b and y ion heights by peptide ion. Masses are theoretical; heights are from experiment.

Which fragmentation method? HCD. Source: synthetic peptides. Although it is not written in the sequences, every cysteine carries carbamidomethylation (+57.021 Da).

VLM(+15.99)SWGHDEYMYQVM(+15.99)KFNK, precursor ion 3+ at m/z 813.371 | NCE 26
147.11 14 y1
213.16 50 b2
261.16 13 y2
360.20 23 b3
391.72 4 y6^2
408.22 15 y3
447.23 6 b4
455.74 4 y7^2
537.28 16 y8^2
602.80 5 y9^2
617.76 6 b10^2
683.35 21 y5
782.42 28 y6
806.36 6 y12^2
828.84 6 b13^2
874.89 14 y13^2
878.38 6 b14^2
903.40 71 y14^2
910.48 22 y7
996.44 21 y15^2
1039.96 72 y16^2
1071.46 13 b9
1073.54 21 y8
1089.48 6 b17^2
1113.48 100 y17^2
1234.52 15 b10
1365.56 20 b11

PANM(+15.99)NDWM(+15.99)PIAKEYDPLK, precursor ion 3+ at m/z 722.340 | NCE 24
147.11 15 y1
169.10 8 b2
283.14 6 b3
357.25 100 y3
430.18 2 b4
482.26 2 y8^2
587.33 22 y10^2
635.34 5 y5
659.25 14 b6
660.85 6 y11^2
753.89 13 y12^2
764.38 5 y6
811.40 3 y13^2
845.32 6 b7
868.42 6 y14^2
892.48 7 y7
904.88 72 b15^2
941.94 3 y15^2
963.51 15 y8
992.36 11 b8
998.96 14 y16^2
1009.95 8 b17^2
1034.48 7 y17^2
1173.65 18 y10

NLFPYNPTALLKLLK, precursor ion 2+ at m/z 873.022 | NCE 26
147.11 3 y1
228.13 50 b2
260.20 4 y2
373.28 4 y3
375.20 64 b3
472.26 2 b4
501.38 3 y4
555.87 5 y10^2
614.46 2 y5
637.40 2 y11^2
685.92 100 y12^2
727.54 2 y6
749.36 4 b6
759.46 70 y13^2
798.58 1 y7
816.00 3 y14^2
899.63 2 y8
996.68 35 y9
1110.72 11 y10
1273.79 5 y11
1370.84 94 y12
1485.85 1 b13
1517.91 6 y13
1598.93 1 b14

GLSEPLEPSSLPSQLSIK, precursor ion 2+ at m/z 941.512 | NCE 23
147.11 2 y1
347.23 3 y3
387.19 3 b4
460.31 3 y4
597.32 2 b6
726.37 55 b7
748.42 82 y14^2
772.46 30 y7
812.94 14 y15^2
856.46 4 y16^2
885.54 3 y8
1110.57 16 b11
1156.66 100 y11
1285.70 9 y12
1495.84 12 y14

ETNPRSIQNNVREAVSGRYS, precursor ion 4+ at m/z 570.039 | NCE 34
106.05 19 y1
231.10 4 b2
269.11 4 y2
285.14 2 y5^2
482.24 12 y4
512.76 6 y9^2
562.30 18 y10^2
569.27 37 y5
612.65 6 y16^3
619.32 19 y11^2
645.00 100 y17^3
668.34 14 y6
670.35 3 b18^3
676.34 60 y12^2
683.02 57 y18^3
705.37 6 b12^2
716.70 20 y19^3
740.37 37 y13^2
796.91 11 y14^2
840.43 5 y15^2
868.42 4 y8